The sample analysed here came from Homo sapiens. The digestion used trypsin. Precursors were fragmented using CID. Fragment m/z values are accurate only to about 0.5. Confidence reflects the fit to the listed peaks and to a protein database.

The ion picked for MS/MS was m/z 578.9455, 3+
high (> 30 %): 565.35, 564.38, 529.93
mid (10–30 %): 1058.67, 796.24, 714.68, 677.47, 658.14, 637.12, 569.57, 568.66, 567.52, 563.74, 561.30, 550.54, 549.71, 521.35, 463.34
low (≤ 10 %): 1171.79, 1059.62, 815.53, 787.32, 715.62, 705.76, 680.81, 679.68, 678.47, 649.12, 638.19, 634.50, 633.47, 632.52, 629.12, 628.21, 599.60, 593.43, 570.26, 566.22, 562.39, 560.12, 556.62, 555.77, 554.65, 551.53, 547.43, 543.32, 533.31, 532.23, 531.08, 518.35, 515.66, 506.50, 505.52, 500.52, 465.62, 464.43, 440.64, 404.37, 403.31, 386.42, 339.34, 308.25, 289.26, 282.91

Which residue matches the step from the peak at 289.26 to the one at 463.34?
The peaks are 174.08 apart, matching cysteine (C) with propionamide with residue mass 174.05.

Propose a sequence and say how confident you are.
  SGYLLHGSNEITC[Propionamide]NR [strong]

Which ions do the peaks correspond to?
289.26 (y(2)); 308.25 (b(3)); 403.31 (b(4)-H2O); 463.34 (y(3)); 464.43 (y(3) isotope); 529.93 (b(10)²⁺); 564.38 (y(4)); 565.35 (y(4) isotope); 637.12 (b(12)²⁺); 658.14 (y(11)²⁺); 677.47 (y(5)); 678.47 (y(5) isotope); 714.68 (y(12)²⁺); 796.24 (y(13)²⁺); 815.53 (b(8)); 1058.67 (b(10)); 1059.62 (b(10) isotope); 1171.79 (b(11))

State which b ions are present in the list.
b3, b8, b10, b11 and b12.